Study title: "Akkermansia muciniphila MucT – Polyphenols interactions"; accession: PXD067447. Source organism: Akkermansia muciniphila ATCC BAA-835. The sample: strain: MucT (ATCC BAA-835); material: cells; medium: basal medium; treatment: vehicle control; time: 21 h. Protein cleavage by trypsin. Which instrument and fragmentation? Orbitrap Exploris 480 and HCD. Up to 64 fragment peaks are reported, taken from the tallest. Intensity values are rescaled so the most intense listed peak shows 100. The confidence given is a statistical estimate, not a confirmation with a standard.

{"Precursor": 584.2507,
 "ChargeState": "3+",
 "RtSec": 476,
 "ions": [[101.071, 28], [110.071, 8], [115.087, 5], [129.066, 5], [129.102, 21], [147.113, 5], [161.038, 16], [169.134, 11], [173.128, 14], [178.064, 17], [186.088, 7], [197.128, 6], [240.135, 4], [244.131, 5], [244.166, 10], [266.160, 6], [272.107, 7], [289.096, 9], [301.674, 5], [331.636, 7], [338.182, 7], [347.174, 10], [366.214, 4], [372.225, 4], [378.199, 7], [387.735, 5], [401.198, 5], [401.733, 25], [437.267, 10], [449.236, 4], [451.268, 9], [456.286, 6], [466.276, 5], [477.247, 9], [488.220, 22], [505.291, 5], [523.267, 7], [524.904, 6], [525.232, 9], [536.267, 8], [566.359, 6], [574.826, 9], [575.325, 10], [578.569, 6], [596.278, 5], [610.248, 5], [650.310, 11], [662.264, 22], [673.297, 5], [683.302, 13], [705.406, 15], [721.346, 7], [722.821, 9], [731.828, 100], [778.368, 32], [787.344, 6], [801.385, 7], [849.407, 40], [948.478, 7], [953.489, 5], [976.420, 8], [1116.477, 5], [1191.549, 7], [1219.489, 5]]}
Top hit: CGQPC[Propionamide]SKGEKPCDCPK 0.90
Modified residues: propionamide on C5 | Elemental formula: C69H115N21O24S4 | Share of listed intensity explained: 43% | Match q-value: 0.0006 | Species: Akkermansia muciniphila | Precursor neutral mass: 1749.730 Da | Residues the ladder does not order: C1-G2, S6-K7, G8-K10, P11-D13
Assignments:
731.828  y13^2
101.071  immonium Q
488.220  y13^3
662.264  y6
129.102  y1-H2O
161.038  b2
683.302  y12^2
244.166  y2
347.174  y3
722.821  y13-H2O^2
289.096  b3
976.420  y9
1191.549  y11
331.636  y6^2
787.344  y14-NH3^2
147.113  y1
596.278  y11^2
673.297  PC[Propionamide]SKGE internal